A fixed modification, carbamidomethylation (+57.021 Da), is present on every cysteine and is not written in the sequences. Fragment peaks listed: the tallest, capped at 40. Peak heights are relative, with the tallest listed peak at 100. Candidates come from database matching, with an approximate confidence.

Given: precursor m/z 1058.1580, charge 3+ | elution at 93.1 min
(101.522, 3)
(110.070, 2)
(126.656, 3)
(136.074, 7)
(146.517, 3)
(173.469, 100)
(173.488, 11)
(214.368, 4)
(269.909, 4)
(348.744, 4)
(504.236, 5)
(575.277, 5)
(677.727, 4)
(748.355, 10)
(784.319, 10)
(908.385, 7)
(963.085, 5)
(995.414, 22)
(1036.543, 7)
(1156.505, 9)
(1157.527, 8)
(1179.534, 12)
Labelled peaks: 136.07 immonium Y; 504.24 y5; 575.28 b6-H2O; 748.36 y7; 908.39 y8; 995.41 y9; 1179.53 y11
Plausible peptides:
- FGSSITPLGDLNQDGYNDVAISCPFGGENK 60%

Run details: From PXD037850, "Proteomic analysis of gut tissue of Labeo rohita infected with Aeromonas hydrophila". Sample origin: Labeo rohita. Sample conditions: material: intestine tissue; treatment: vehicle (PBS injection); time: 48 hours post infection. The peptides come from proteins digested with trypsin. Measured on Orbitrap Fusion (HCD).